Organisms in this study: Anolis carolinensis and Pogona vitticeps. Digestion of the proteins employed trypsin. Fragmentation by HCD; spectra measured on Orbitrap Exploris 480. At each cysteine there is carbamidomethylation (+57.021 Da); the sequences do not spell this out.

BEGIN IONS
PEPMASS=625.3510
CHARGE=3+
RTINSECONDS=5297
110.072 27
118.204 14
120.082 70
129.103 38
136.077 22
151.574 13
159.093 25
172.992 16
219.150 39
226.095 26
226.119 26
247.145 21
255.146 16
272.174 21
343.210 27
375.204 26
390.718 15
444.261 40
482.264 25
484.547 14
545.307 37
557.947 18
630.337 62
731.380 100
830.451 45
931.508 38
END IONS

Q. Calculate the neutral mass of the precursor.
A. Take the m/z, subtract 1.00728, multiply what remains by 3, and you get 1873.031 Da.

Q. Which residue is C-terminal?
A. Arginine (R)

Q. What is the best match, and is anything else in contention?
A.
#1 FVQVAPTSLTVTWTAPR, probability 90%

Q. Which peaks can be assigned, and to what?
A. 272.174 [y2 +PR]; 343.210 [y3 +A]; 444.261 [y4 +T]; 630.337 [y5 +W]; 731.380 [y6 +T]; 931.508 [y8 +TV]; 247.145 [b2 +FV]; 375.204 [b3 +Q]; 545.307 [b5 +VA]; 830.451 [b8 +PTS]; 255.146 [y2-17]; 219.150 [a2]; 120.082 [imm. F]; 159.093 [imm. W]

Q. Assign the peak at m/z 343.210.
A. The ion observed at m/z 343.210 is y3. It represents the last 3 residues (APR), charge 1+.

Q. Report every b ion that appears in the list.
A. b2, b3, b5 and b8.